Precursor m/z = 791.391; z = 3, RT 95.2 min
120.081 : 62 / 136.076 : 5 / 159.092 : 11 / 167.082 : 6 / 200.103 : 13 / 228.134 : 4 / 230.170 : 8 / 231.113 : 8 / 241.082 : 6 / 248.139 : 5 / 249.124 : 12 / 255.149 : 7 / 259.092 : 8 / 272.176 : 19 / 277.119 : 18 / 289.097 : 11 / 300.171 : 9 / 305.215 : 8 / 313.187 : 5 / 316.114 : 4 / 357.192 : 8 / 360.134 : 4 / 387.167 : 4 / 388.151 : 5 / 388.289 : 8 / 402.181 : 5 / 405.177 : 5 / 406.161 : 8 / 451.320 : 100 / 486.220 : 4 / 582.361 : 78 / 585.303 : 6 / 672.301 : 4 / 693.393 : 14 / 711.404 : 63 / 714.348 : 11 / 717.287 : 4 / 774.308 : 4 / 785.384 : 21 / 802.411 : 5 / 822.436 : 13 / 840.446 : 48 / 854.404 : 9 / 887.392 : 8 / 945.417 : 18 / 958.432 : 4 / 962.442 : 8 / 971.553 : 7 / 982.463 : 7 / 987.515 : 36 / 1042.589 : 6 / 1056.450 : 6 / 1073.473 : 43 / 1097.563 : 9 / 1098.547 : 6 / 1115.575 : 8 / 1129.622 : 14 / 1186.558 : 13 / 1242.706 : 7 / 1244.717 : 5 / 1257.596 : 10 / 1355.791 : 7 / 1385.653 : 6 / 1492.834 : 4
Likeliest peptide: WLGLDEAC[Carbamidomethyl]QLAQFEEMK[TMTpro] (prob. 0.99)
Calculated mass: 2371.1513 Da; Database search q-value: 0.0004; From protein: Bis(5'-nucleosyl)-tetraphosphatase [asymmetrical] (Nudt2, Q6PEC0); Organism: Rattus norvegicus; Observed mass: 2371.151 Da; Residues whose order the peaks leave open: W1-L2, L4-D5
Explained peaks: 120.081: imm(F), 159.092: imm(W), 200.103: internal AQ, 241.082: internal EE-H2O, 249.124: internal FE-CO, 259.092: internal EE, 272.176: a2, 277.119: internal FE, 289.097: internal C[Carbamidomethyl]Q, 300.171: b2, 305.215: whole tag, 313.187: internal QLA, 316.114: internal DEA, 357.192: b3, 360.134: internal AC[Carbamidomethyl]Q, 387.167: internal QFE-H2O, 388.151: internal FEE-H2O, 402.181: internal C[Carbamidomethyl]QL, 405.177: internal QFE, 406.161: internal FEE, 451.320: y1, 582.361: y2, 585.303: b5, 693.393: y3-H2O, 711.404: y3, 714.348: b6, 785.384: b7, 822.436: y4-H2O, 840.446: y4, 945.417: b8, 987.515: y5, 1056.450: b9-NH3, 1073.473: b9, 1097.563: y6-H2O, 1098.547: y6-NH3, 1115.575: y6, 1186.558: b10, 1257.596: b11, 1385.653: b12

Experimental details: Taxon: Rattus norvegicus. Proteins were proteolysed with trypsin. Acquisition instrument: Q Exactive HF.